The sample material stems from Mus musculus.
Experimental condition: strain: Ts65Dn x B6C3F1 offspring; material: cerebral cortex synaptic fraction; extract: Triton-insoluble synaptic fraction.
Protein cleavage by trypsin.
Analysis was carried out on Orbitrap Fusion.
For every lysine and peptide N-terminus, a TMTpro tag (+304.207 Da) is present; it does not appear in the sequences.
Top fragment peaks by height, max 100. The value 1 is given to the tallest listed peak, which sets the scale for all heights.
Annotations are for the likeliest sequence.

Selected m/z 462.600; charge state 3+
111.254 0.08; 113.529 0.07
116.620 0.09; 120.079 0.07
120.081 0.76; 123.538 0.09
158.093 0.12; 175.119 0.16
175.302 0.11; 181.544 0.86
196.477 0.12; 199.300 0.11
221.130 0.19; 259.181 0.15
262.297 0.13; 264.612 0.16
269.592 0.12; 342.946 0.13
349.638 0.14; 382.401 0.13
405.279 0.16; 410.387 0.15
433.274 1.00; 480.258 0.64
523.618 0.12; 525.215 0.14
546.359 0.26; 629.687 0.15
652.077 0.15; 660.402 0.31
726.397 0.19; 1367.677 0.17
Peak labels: 175.12: y1; 480.26: y4; 726.40: y6; 433.27: b1; 546.36: b2; 660.40: b3; 158.09: y1-NH3; 405.28: a1; 120.08: immonium F
Plausible peptides:
#1 QLNFVFTGR, probability 98%
Modifications: only the fixed ones | Chemical formula: C58[13C]7H101N15[15N]2O16 | Theoretical neutral mass: 1384.7788 Da | Explained intensity: 50% | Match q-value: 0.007 | Source protein: Phospholipid-transporting ATPase IA (Atp8a1, P70704) | Protein positions: 517-525